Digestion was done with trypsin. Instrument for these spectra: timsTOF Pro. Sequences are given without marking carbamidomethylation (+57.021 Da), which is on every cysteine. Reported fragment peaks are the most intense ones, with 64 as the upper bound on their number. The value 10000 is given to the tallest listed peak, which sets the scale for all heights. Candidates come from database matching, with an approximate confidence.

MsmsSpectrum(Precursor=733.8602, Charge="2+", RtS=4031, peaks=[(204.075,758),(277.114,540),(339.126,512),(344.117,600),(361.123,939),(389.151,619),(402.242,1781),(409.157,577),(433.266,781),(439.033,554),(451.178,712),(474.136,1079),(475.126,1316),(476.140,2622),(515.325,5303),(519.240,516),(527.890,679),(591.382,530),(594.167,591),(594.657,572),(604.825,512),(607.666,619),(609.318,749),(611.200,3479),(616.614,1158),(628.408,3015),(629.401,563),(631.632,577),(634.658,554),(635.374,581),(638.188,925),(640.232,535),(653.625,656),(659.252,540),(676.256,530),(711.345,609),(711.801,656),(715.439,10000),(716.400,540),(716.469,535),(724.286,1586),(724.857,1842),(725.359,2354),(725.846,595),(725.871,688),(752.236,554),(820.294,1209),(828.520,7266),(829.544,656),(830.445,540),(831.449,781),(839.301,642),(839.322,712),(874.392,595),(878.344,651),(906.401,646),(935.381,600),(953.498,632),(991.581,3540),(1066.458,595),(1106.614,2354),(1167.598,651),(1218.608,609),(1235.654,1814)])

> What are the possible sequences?
* CAEDYLSLILNR (very high, 99%)

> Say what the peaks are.
* 402.242 = y(3)
* 515.325 = y(4)
* 628.408 = y(5)
* 715.439 = y(6)
* 828.520 = y(7)
* 991.581 = y(8)
* 1106.614 = y(9)
* 1235.654 = y(10)
* 476.140 = b(4)
* 839.322 = b(7)
* 1218.608 = y(10)-NH3
* 609.318 = y(10)-H2O++
* 204.075 = a(2)
* 724.857 = precursor-H2O++
* 725.359 = precursor-NH3++

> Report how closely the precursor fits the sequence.
By calculation the m/z is 733.8690, which means an error of -12.0 ppm.

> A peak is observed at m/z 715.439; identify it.
Ion: y(6). m/z: 715.439. Corresponds to the last 6 residues (SLILNR), charge 1+.

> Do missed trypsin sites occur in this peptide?
It has none.

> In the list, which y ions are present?
y3, y4, y5, y6, y7, y8, y9 and y10.